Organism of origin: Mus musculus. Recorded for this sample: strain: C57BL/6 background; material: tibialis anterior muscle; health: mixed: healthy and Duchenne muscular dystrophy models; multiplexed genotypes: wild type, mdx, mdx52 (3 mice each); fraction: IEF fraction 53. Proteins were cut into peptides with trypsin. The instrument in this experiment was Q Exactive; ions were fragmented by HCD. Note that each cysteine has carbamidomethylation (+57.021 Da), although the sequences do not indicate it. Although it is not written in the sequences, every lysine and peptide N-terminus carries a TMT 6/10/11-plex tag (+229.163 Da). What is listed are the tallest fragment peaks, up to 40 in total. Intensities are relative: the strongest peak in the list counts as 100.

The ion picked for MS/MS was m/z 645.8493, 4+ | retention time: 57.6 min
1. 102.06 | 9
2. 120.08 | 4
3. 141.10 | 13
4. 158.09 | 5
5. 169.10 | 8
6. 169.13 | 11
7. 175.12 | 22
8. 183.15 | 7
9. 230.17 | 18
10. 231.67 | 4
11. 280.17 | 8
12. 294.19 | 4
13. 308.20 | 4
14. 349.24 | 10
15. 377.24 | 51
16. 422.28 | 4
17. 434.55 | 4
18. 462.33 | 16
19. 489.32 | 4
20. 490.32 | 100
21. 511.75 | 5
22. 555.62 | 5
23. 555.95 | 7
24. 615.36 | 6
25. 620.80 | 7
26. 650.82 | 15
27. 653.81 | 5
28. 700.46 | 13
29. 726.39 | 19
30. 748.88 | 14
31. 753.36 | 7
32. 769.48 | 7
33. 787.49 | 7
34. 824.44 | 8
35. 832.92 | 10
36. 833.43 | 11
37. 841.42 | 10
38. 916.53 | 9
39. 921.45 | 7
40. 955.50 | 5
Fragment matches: y1 = 175.12, y5 = 615.36, y11(2+) = 650.82, y13(2+) = 748.88, y15(2+) = 832.92, b1 = 377.24, b2 = 490.32, b4 = 700.46, b5 = 787.49, b6 = 916.53, y1-NH3 = 158.09, b5-H2O = 769.48, a1 = 349.24, a2 = 462.33, int PA-CO = 141.10, int PA = 169.10, int PPI = 308.20, E immonium = 102.06, F immonium = 120.08, intact tag = 230.17, y15(2+) isotope = 833.43
Rank 1: FIPLSEPAPVPPIPNEQQLAR with a calcium ion in place of two protons (+37.947 Da) (unlocalised) (40%)
Precursor neutral mass: 2579.368 Da